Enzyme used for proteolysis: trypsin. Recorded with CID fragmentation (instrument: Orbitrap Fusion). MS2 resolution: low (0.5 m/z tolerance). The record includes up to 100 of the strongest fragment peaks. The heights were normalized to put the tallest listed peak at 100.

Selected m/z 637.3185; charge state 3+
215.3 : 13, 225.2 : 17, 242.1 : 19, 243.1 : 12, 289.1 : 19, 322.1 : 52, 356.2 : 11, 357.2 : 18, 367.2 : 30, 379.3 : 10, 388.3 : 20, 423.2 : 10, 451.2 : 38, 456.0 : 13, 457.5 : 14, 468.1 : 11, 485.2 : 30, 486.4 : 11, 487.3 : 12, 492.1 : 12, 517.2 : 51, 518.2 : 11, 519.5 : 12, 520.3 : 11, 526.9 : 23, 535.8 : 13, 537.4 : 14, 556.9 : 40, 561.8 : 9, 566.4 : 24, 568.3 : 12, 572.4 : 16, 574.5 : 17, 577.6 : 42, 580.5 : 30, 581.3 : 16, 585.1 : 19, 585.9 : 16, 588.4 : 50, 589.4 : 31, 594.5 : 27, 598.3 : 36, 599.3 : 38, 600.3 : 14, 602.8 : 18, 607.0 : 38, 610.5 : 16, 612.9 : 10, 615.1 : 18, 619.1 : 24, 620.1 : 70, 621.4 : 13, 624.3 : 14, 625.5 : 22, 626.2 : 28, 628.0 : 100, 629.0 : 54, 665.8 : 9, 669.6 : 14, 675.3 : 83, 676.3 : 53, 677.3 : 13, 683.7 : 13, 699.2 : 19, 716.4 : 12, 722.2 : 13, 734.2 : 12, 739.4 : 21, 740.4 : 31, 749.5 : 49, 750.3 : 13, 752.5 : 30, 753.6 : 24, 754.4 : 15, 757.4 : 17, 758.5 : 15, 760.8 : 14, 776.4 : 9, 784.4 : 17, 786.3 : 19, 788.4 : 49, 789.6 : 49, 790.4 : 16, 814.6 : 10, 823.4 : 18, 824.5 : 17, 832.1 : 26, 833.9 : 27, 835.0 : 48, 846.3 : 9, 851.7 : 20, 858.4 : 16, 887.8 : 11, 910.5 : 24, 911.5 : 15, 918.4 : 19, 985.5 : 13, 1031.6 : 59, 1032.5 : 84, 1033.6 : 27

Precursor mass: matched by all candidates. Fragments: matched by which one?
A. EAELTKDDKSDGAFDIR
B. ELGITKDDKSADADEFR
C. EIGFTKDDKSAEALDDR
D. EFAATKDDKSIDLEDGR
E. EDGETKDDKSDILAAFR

The answer is B. Compare the matched b and y ions: 8 for A, 15 for B, 7 for C, 5 for D and 8 for E.

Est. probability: 0.99
Explained peaks: {"322.1": "y2+", "451.2": "y3+", "456.0": "y8++", "556.9": "y15+++", "566.4": "y4+", "577.6": "y10++", "624.3": "b6-H2O+", "739.4": "b7-H2O+", "749.5": "y13++", "752.5": "y6+", "757.4": "b7+", "823.4": "y7+", "910.5": "y8+", "911.5": "y8+ isotope"}